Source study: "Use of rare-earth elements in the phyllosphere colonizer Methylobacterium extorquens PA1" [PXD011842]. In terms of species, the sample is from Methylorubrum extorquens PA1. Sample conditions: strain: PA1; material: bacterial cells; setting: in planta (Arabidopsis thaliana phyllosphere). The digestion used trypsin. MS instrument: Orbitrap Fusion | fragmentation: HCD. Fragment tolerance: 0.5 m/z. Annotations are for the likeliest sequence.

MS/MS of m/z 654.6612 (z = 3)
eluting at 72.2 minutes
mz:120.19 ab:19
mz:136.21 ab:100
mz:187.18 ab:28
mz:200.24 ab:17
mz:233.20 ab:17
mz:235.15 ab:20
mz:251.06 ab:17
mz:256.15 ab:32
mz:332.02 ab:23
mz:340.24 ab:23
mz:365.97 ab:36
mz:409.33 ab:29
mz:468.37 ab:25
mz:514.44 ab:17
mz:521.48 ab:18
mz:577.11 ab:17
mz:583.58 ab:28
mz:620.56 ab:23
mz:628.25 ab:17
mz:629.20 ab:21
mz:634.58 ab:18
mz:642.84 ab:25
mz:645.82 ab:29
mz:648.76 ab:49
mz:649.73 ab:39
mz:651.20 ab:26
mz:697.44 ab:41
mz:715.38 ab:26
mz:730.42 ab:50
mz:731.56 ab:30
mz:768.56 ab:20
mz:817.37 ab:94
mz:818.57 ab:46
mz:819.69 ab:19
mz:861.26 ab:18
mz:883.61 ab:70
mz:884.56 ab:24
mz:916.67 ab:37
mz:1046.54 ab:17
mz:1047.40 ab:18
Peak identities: y6 = 730.42, y6++ = 365.97, y7 +S = 817.37, y7++ = 409.33, y8 +V = 916.67, b2 +RV = 256.15, b4 +PD = 468.37, b5 +N[Deamidated] = 583.58, b6 +N = 697.44, b7 +A = 768.56, b8 +D = 883.61, b9 +Y = 1046.54, precursor-H2O+++ = 648.76, immonium Y = 136.21, y6 iso1 = 731.56, b8 iso1 = 884.56
Match: RVPDN[Deamidated]NADYVSPLEMLK, possible, 60% or RVPDNN[Deamidated]ADYVSPLEMLK, unlikely, 35%
Localization is not certain.
Observed mass: 1960.962 Da